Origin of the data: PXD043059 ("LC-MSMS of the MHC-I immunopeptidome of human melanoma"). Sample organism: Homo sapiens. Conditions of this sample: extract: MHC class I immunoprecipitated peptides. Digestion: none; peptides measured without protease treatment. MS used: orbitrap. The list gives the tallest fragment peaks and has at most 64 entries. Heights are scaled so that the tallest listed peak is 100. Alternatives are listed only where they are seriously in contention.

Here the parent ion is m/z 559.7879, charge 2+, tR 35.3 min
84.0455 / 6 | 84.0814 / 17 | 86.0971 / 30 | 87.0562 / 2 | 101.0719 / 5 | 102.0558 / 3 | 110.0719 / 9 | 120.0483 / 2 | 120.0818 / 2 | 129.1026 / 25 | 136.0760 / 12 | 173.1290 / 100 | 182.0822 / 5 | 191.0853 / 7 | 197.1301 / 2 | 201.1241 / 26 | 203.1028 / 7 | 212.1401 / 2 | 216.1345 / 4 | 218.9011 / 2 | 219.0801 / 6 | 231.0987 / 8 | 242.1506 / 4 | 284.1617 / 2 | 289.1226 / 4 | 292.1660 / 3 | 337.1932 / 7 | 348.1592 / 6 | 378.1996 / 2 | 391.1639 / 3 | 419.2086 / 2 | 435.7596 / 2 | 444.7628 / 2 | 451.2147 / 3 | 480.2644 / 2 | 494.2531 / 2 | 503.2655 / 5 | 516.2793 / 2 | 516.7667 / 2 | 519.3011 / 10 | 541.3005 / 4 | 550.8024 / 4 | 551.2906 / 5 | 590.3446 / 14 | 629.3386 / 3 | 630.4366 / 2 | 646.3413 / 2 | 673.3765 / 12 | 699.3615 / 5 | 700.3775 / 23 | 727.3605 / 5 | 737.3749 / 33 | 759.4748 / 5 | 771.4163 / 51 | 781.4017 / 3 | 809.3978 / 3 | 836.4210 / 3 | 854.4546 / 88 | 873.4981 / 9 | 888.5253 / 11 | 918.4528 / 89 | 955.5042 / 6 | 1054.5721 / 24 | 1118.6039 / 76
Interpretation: SIM[+15.9949]AARYKY [high]
Modified residues: oxidation on M3 | Calculated monoisotopic mass: 1117.5590 Da | Share of listed intensity explained: 61% | Protein: Glutamate decarboxylase 1 (GAD1, Q99259) | Position in protein: 259-267 | Organism: Homo sapiens
Ions assigned: a2 173.1290 | y7 918.4528 | y7-CH4SO 854.4546 | y6 771.4163 | imm L/I 86.0971 | b2 201.1241 | y5 700.3775 | imm K-NH3 84.0814 | imm Y 136.0760 | int. ARYK 519.3011 | b8-CH4SO 873.4981 | int. M[+15.9949]A-CO 191.0853 | b3 348.1592 | int. M[+15.9949]A 219.0801 | y1 182.0822 | y7-NH3²⁺ 451.2147 | b7 809.3978 | y4 629.3386 | a7 781.4017 | y2-H2O 292.1660 | y8²⁺ 516.2793 | b6 646.3413 | b3-CH4SO 284.1617